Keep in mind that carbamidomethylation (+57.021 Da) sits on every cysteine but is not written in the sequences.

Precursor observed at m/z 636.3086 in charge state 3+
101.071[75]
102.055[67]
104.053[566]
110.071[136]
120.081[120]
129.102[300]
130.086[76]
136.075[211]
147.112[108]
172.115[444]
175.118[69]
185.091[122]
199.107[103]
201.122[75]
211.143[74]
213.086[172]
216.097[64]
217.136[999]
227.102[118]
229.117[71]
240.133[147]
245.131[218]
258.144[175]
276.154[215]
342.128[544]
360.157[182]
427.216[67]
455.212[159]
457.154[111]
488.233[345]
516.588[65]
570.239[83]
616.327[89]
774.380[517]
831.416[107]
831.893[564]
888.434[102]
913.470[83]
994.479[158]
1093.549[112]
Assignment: MLDPEDLVYSQKPDEK (99%)
Molecular formula: C83H131N19O30S; Mass error: +0.5 ppm; Intensity explained: 85%; Cleavages seen: 10 of 15; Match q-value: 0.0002; Order taken from the database: P4-L7, S10-Q11, P13-D14
Peak annotations: 147.11 -> y_1 +K; 276.15 -> y_2 +E; 488.23 -> y_4 +PD; 616.33 -> y_5 +K; 831.42 -> y_7 +SQ; 994.48 -> y_8 +Y; 1093.55 -> y_9 +V; 774.38 -> y_13^2; 516.59 -> y_13^3; 831.89 -> y_14^2 +D; 888.43 -> y_15^2 +L; 245.13 -> b_2 +ML; 360.16 -> b_3 +D; 129.10 -> y_1-H2O; 130.09 -> y_1-NH3; 258.14 -> y_2-H2O; 217.14 -> a_2; 185.09 -> DP-CO internal; 199.11 -> PE-CO internal; 201.12 -> LD-CO internal; 213.09 -> DP internal; 216.10 -> SQ internal; 227.10 -> PE internal; 229.12 -> LD internal; 342.13 -> DPE internal; 455.21 -> LDPE internal; 457.15 -> DPED internal; 101.07 -> immonium Q; 102.06 -> immonium E; 104.05 -> immonium M; 136.08 -> immonium Y

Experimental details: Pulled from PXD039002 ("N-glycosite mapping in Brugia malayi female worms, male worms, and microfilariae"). The sample material stems from Brugia malayi. Conditions of this sample: material: whole worms; time: adult male; treatment: PNGase F deglycosylation in 18O water; extract: total tryptic peptides (no enrichment). The peptides come from proteins digested with trypsin. For these measurements the instrument was Q Exactive.